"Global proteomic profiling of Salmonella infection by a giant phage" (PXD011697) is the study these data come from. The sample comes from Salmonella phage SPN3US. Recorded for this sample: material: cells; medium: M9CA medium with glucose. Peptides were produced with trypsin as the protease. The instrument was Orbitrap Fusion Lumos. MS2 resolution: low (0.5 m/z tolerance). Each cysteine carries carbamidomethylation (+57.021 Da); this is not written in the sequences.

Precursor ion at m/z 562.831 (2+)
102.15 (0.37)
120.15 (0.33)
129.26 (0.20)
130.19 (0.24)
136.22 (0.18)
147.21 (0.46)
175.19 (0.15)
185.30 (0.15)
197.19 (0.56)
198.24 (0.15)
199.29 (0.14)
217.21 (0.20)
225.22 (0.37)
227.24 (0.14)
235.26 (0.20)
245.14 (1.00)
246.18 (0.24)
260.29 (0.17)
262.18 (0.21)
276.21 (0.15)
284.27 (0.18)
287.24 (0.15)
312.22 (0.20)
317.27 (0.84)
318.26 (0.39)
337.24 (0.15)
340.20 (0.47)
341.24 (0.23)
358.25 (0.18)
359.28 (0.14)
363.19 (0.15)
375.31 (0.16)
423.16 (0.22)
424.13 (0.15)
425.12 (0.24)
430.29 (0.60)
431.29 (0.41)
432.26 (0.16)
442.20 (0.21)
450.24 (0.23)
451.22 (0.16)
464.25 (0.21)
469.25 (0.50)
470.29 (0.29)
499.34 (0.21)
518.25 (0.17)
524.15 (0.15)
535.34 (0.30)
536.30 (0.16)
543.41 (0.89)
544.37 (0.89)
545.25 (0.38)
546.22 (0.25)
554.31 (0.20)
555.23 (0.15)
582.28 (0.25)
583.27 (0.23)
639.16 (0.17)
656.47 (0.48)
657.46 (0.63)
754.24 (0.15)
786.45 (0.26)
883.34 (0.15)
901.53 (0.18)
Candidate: [Gln->pyro-Glu]-QLDEILLGLK, almost certain, 99%
Modifications: cyclisation to pyroglutamate on the N-terminus
Elemental formula: C52H89N11O16
Intensity explained: 31%
From protein: Uncharacterized protein (SPN3US_0212, G5DEV5)
Species: Salmonella phage
Precursor neutral mass: 1123.647 Da
Identified fragments:
mz,ion
543.41,y5
317.27,y3
430.29,y4
197.19,a2
469.25,b4
656.47,y6
340.20,b3
147.21,y1
225.22,b2
582.28,b5
312.22,a3
260.29,y2